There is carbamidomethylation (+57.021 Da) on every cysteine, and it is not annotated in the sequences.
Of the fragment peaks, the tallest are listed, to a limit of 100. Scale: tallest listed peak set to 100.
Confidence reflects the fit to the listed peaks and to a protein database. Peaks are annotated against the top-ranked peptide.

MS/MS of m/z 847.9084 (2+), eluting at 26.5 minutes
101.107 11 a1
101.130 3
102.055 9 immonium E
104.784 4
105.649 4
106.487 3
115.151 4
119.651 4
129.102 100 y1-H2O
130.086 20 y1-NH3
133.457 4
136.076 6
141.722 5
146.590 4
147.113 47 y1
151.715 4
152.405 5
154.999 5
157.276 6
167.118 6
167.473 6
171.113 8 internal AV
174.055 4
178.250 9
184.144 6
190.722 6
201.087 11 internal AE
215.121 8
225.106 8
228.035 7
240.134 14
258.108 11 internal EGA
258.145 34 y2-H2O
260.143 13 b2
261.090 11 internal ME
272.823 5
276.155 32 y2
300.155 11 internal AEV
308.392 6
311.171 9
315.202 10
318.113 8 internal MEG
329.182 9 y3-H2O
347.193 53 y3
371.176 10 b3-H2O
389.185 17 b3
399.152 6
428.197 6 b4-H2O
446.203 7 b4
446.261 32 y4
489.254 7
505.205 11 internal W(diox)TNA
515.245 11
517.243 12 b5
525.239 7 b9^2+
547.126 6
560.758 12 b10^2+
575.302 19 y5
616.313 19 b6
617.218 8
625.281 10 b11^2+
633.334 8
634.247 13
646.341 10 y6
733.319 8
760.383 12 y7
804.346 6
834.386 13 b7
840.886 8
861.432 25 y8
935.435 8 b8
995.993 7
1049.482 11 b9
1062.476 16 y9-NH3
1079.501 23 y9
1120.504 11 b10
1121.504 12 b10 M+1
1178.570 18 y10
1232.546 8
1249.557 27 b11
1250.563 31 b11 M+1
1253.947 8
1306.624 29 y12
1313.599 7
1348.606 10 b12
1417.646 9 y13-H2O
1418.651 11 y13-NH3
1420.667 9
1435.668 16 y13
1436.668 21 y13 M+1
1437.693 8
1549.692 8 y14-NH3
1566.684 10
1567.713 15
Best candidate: KMEGAVW(diox)TNAEVAEK - 90%
Modified residues: dioxidation on W7
Formula: C72H115N19O26S
Explained intensity: 73%
Residues whose order the peaks leave open: K1-M2

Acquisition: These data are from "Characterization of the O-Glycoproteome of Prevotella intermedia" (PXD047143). Taxon: Prevotella intermedia ATCC 25611 = DSM 20706. Experimental condition: strain: ATCC 25611. The digesting enzyme was trypsin. MS used: Orbitrap Fusion Lumos.